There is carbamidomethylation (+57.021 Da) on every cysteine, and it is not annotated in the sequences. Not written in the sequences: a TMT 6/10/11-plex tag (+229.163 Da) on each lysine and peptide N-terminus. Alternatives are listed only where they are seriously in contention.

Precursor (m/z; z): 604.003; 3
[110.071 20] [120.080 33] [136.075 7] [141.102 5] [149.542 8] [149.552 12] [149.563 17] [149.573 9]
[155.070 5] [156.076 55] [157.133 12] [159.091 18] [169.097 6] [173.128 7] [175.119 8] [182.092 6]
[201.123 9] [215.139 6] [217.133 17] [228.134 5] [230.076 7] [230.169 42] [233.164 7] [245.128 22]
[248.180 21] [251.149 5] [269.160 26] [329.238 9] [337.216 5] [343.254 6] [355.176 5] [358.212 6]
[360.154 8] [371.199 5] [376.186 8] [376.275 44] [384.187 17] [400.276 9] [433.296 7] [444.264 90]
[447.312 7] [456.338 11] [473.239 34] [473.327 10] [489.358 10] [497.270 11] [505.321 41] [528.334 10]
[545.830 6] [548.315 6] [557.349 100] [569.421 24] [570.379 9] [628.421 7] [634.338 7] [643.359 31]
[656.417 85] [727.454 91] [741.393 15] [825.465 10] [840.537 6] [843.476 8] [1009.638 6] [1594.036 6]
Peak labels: y1 +H 156.08, y2 +L 269.16, y3 +D 384.19, y4 +I 497.27, y6 +PF 741.39, y6 2+ 371.20, b1 +V 329.24, b2 +D 444.26, b3 +I 557.35, b4 +V 656.42, b5 +A 727.45, b6 +I 840.54, y2-H2O 251.15, a4 628.42, internal-PF-CO 217.13, internal-IN 228.13, internal-ND 230.08, internal-PF 245.13, internal-PFI 358.21, internal-DPF 360.15, internal-FID 376.19, internal-DPFI 473.24, imm H 110.07, imm F 120.08, intact tag 230.17
Match: VDIVAINDPFIDLH
Assignment confidence: confident, 99%
Modifications: only the fixed ones | Theoretical neutral mass: 1808.9875 Da | Share of listed intensity explained: 62% | Backbone bonds with an ion: 11 of 13 | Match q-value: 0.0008 | Observed mass: 1808.987 Da | Peptide ends: one end was not made by the enzyme | Residues whose order the peaks leave open: N7-D8, P9-F10

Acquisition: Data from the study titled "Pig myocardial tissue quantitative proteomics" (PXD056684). Source organism: Sus scrofa domesticus. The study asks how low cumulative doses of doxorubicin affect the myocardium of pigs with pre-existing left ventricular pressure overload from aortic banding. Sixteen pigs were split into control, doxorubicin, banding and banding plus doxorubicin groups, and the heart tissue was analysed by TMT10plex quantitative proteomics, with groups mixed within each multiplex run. Recorded for this sample: strain: Large White; material: myocardial tissue. The digesting enzyme was trypsin. Instrument used: Orbitrap Fusion. Fragmentation used: HCD.